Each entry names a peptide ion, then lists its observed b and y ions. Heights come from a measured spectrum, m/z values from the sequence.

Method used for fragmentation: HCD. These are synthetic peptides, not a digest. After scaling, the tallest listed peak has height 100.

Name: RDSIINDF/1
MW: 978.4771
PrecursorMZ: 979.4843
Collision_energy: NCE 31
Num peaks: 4
272.14 15 b2
359.17 7 b3
699.38 15 b6
814.41 100 b7

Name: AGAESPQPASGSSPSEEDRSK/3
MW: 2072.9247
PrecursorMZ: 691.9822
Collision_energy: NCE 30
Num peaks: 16
129.07 12 b2
147.11 6 y1
200.10 20 b3
329.15 8 b4
390.25 7 y3
416.18 16 b5
474.23 15 y8(2+)
633.28 6 y12(2+)
717.33 100 y14(2+)
829.88 85 y16(2+)
873.40 48 y17(2+)
937.92 15 y18(2+)
947.44 13 y8
973.44 6 y19(2+)
1265.56 7 y12
1433.65 22 y14

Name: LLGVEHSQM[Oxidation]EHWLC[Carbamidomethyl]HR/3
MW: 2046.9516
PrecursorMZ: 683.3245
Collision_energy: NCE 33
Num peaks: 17
175.12 96 y1
227.18 63 b2
284.20 64 b3
312.18 22 y2
386.19 6 y5(2+)
454.72 25 y6(2+)
472.21 67 y3
585.29 90 y4
639.30 9 b11(2+)
700.30 35 y10(2+)
768.83 69 y11(2+)
771.37 100 y5
833.35 34 y12(2+)
908.43 35 y6
911.40 94 y14(2+)
937.43 9 b15(2+)
1037.47 18 y7

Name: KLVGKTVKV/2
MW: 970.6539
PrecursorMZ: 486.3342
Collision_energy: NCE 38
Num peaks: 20
118.09 9 y1
242.19 29 b2
246.18 86 y2
314.21 5 b6(2+)
316.21 3 y6(2+)
341.25 26 b3
345.25 17 y3
365.74 4 y7(2+)
398.28 24 b4
422.29 4 y8(2+)
427.79 8 b8(2+)
446.30 26 y4
526.37 19 b5
574.39 15 y5
627.42 9 b6
631.41 86 y6
726.49 28 b7
730.48 100 y7
843.57 49 y8
854.58 4 b8

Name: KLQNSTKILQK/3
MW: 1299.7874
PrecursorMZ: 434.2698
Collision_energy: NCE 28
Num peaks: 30
147.11 64 y1
194.63 1 y3(2+)
242.19 8 b2
242.65 1 b4(2+)
251.17 6 y4(2+)
275.17 23 y2
286.16 2 b5(2+)
315.22 12 y5(2+)
365.74 6 y6(2+)
370.24 11 b3
388.26 45 y3
400.73 3 b7(2+)
409.26 6 y7(2+)
457.28 27 b8(2+)
466.28 14 y8(2+)
484.29 10 b4
501.34 56 y4
513.82 22 b9(2+)
530.31 41 y9(2+)
571.32 7 b5
577.85 12 b10(2+)
586.85 100 y10(2+)
629.43 24 y5
672.37 18 b6
730.48 8 y6
800.46 12 b7
817.51 8 y7
913.55 7 b8
931.56 18 y8
1059.62 1 y9

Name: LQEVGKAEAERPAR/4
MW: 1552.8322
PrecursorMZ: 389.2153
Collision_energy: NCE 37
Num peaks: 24
172.11 1 y3(2+)
175.12 21 y1
210.12 1 y5(3+)
242.15 6 b2
246.16 2 y2
250.16 11 y4(2+)
314.68 1 y5(2+)
343.21 29 y3
350.20 27 y6(2+)
362.20 6 y10(3+)
371.19 1 b3
395.22 3 y11(3+)
414.72 18 y7(2+)
450.24 88 y8(2+)
499.31 4 y4
514.29 18 y9(2+)
542.80 100 y10(2+)
592.33 25 y11(2+)
628.35 1 y5
656.85 4 y12(2+)
699.39 3 y6
828.43 2 y7
899.47 2 y8
1027.56 1 y9

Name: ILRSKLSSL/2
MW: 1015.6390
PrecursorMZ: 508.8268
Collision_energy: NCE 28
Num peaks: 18
132.10 12 y1
219.13 41 y2
227.18 5 b2
306.17 17 y3
356.25 9 b6(2+)
383.28 8 b3
399.76 36 b7(2+)
419.25 3 y4
443.28 46 b8(2+)
452.28 100 y8(2+)
470.31 3 b4
598.40 23 b5
634.38 6 y6
711.49 48 b6
790.48 12 y7
798.52 29 b7
885.55 6 b8
903.56 13 y8

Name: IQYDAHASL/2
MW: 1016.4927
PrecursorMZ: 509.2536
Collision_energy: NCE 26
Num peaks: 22
110.07 1 immonium H
132.10 3 y1
219.13 4 y2
242.15 54 b2
290.17 1 y3
307.15 1 y6(2+)
364.67 3 b6(2+)
388.68 1 y7(2+)
400.19 3 b7(2+)
405.21 2 b3
427.23 6 y4
443.71 20 b8(2+)
452.71 11 y8(2+)
498.27 11 y5
520.24 1 b4
591.28 1 b5
613.29 11 y6
728.34 2 b6
776.36 100 y7
799.37 2 b7
886.41 4 b8
904.42 17 y8

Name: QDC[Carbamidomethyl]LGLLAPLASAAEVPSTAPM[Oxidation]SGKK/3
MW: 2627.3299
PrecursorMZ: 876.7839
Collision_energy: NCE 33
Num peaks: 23
147.11 7 y1
244.09 13 b2
404.12 20 b3
419.26 4 y4
510.26 21 y10(2+)
574.23 4 b5
663.35 32 y6
687.31 12 b6
734.39 10 y7
800.40 12 b7
835.43 7 y8
871.43 38 b8
879.46 18 y18(2+)
914.98 9 y19(2+)
922.47 9 y9
1019.52 100 y10
1081.57 4 b10
1118.59 15 y11
1247.63 8 y12
1318.67 10 y13
1389.70 5 y14
1476.74 8 y15
1757.91 5 y18

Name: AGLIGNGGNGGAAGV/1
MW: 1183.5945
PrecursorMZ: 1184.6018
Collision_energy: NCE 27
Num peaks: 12
242.15 16 b3
602.29 17 y8
659.31 52 y9
754.38 35 b9
773.35 18 y10
811.41 22 b10
830.38 100 y11
868.43 15 b11
939.46 43 b12
943.46 22 y12
1010.50 45 b13
1067.52 14 b14

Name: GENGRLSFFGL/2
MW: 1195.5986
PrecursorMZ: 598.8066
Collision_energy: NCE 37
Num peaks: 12
132.10 78 y1
187.07 17 b2
189.12 100 y2
336.19 9 y3
514.24 36 b5
627.32 8 b6
714.35 40 b7
861.42 91 b8
896.50 18 y8
1008.49 46 b9
1010.54 41 y9
1065.51 39 b10

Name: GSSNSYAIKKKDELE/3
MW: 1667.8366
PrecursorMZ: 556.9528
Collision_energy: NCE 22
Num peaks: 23
145.06 29 b2
148.06 10 y1
232.09 1 b3
261.14 1 y2
346.14 2 b4
381.21 1 y6(2+)
390.19 1 y3
433.17 1 b5
445.25 2 y7(2+)
501.80 1 y8(2+)
505.21 1 y4
537.31 3 y9(2+)
582.82 1 b11(2+)
618.85 7 y10(2+)
633.31 1 y5
640.34 1 b12(2+)
662.36 19 y11(2+)
704.86 1 b13(2+)
719.38 27 y12(2+)
761.40 10 b14(2+)
761.40 10 y6
762.90 100 y13(2+)
806.41 1 y14(2+)

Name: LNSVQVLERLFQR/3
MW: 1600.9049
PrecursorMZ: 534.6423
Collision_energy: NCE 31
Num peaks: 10
175.12 10 y1
228.13 17 b2
315.17 7 b3
424.74 2 y6(2+)
481.28 8 y7(2+)
530.82 11 y8(2+)
594.85 51 y9(2+)
644.38 22 y10(2+)
687.90 100 y11(2+)
744.92 56 y12(2+)

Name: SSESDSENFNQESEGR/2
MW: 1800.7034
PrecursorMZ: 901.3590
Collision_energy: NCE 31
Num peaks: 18
175.07 22 b2
175.12 15 y1
232.14 45 y2
304.11 20 b3
361.18 21 y3
391.15 10 b4
448.22 59 y4
506.17 16 b5
577.26 50 y5
705.32 49 y6
819.36 100 y7
966.43 78 y8
983.36 13 b9
1080.47 94 y9
1209.51 35 y10
1296.55 63 y11
1411.57 42 y12
1498.60 32 y13